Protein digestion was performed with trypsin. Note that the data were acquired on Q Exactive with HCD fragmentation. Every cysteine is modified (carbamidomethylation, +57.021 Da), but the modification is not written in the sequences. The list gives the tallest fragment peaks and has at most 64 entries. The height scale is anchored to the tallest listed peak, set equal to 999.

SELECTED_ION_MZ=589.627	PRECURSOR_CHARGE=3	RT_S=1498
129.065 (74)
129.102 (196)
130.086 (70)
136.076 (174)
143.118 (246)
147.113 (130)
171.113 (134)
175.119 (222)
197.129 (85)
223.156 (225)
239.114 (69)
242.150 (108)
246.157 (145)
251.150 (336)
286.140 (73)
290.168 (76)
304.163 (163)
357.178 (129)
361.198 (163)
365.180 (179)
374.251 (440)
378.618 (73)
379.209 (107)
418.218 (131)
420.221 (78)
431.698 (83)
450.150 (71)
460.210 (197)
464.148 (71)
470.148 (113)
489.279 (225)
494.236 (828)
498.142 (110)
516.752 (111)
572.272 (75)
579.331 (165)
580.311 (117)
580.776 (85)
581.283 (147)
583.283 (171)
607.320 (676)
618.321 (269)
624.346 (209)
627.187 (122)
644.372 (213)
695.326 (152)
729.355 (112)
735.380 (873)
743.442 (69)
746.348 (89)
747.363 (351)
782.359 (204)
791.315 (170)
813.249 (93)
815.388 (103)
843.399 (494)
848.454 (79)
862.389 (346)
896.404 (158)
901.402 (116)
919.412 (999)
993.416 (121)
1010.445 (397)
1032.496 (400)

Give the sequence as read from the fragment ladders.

Precursor m/z 589.627 at 3+ works out to 1765.859 Da neutral mass.

y ions, from the C-terminus, starting at water plus a proton (19.018):
y1 147.113: +128.095 = K
y3 374.251: +227.138 = a gap that could be A + R, or L/I + N, or Q + V
y4 489.279: +115.028 = D
y5 618.321: +129.042 = E
y6 747.363: +129.042 = E
y7 862.389: +115.026 = D
y8 919.412: +57.023 = G
y9 1032.496: +113.084 = L/I
From the end of the y ladder to the whole peptide (MH+): 734.37 = an unassigned stretch

From the N-terminus, the b series, with one proton (1.007) as its origin:
b2 251.150: +250.143 = a gap that could be H + L/I
b3 379.209: +128.059 = Q
b4 494.236: +115.027 = D
b5 607.320: +113.084 = L/I
b6 735.380: +128.060 = Q

What the steps support is {250.143}QDLQLGDEED{227.138}K; they leave the rest open. I and L are not distinguished.

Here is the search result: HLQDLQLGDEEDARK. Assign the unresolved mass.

250.143 Da is HL, whose residues add up to 250.143.
227.138 Da is AR, whose residues add up to 227.138.
Whole peptide: calculated 1765.859 Da, measured 1765.859.

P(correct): 99%
Fragment matches:
y(1)-H2O 129.102
y(1)-NH3 130.086
int. LG-CO 143.118
y(1) 147.113
int. LG 171.113
a(2) 223.156
int. LQ 242.150
b(2) 251.150
int. LGD 286.140
b(5)(2+) 304.163
int. LQD 357.178
b(3)-H2O 361.198
y(6)-H2O(2+) 365.180
y(3) 374.251
b(3) 379.209
y(7)(2+) 431.698
y(8)(2+) 460.210
y(4) 489.279
b(4) 494.236
y(9)(2+) 516.752
y(10)-NH3(2+) 572.272
y(10)(2+) 580.776
b(5) 607.320
y(5) 618.321
y(6)-H2O 729.355
b(6) 735.380
y(6) 747.363
y(7) 862.389
y(8)-H2O 901.402
y(8) 919.412
y(9) 1032.496